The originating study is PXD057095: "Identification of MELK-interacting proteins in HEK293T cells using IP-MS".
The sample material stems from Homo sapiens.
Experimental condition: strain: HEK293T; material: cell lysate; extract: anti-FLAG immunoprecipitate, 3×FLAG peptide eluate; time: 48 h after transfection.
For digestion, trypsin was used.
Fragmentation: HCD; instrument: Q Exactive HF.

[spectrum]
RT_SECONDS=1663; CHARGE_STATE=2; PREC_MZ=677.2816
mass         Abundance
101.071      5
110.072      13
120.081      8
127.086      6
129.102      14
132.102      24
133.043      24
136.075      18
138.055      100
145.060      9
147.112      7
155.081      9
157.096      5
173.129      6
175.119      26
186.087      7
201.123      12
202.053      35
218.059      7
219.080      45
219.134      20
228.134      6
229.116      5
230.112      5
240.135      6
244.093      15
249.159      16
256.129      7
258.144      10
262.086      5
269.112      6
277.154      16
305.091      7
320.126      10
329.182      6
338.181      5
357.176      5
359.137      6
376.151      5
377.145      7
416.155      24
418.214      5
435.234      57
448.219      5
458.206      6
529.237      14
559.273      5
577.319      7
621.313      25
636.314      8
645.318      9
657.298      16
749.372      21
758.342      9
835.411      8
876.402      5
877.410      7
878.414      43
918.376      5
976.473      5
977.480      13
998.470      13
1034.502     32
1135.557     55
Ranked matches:
- DYHLQTC(cam)C(cam)GSL (99%)
Formula: C55H84N16O20S2 | Theoretical neutral mass: 1352.5489 Da | Precursor mass error: -0.2 ppm | Intensity explained: 21% | Bond coverage: 7 of 10 | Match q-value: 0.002 | Protein's organism: Homo sapiens | Measured neutral mass: 1352.549 Da | Stretches of unproven order: D1-H3, C8-G9
Labelled peaks: 101.071 = imm. Q; 110.072 = imm. H; 132.102 = y1; 133.043 = imm. C(cam); 136.075 = imm. Y; 201.123 = y2-H2O; 219.134 = y2; 258.144 = y3-H2O; 416.155 = b3; 529.237 = b4; 657.298 = b5; 758.342 = b6; 918.376 = b7